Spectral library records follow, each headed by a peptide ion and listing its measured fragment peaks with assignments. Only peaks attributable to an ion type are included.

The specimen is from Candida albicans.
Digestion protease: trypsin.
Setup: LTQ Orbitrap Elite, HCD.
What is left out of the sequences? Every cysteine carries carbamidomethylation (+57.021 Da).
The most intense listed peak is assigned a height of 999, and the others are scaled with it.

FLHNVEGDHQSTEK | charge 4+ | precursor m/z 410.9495
```text
102.0560 (138) <imm E>
110.0722 (774) <imm H>
120.0817 (999) <imm F>
129.1031 (329) <y1-H2O+>
130.0871 (189) <y1-NH3+>
147.1136 (173) <y1+>
223.1565 (55) <internal LH-CO>
233.1659 (36) <a2+>
251.1515 (184) <internal LH>
252.1106 (96) <internal HN>
258.1461 (65) <y2-H2O+>
398.2204 (97) <b3+>
451.2056 (46) <y8++>
460.8794 (44) <y12+++>
464.2356 (55) <y4+>
506.7241 (39) <y9-H2O++>
512.2650 (39) <b4+>
592.2986 (44) <y5+>
```
Certainty: 99%

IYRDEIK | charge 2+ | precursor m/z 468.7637
```text
112.0877 (31) <imm R-NH3>
129.1032 (520) <y1-H2O+>
130.0872 (597) <y1-NH3+>
136.0765 (216) <imm Y>
147.1137 (621) <y1+>
242.1875 (34) <y2-H2O+>
249.1617 (101) <a2+>
260.1984 (214) <y2+>
277.1564 (42) <b2+>
339.1682 (43) <b5++>
371.2307 (32) <y3-H2O+>
412.2209 (30) <y6++>
433.2592 (53) <b3+>
548.2872 (242) <b4+>
564.2458 (97) <internal YRDE>
649.3347 (437) <a5+>
677.3291 (999) <b5+>
762.4194 (135) <a6+>
790.4150 (164) <b6+>
805.4296 (45) <y6-H2O+>
806.4170 (91) <y6-NH3+>
823.4354 (206) <y6+>
```
Certainty: 99%

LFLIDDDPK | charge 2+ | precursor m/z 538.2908
```text
120.0817 (999) <imm F>
129.1031 (331) <y1-H2O+>
130.0871 (109) <y1-NH3+>
147.1136 (190) <y1+>
226.1553 (100) <y2-H2O+>
233.1661 (584) <a2+>
244.1668 (663) <y2+>
261.1610 (338) <b2+>
702.3374 (89) <y6+>
815.4161 (146) <y7+>
```
Certainty: 99%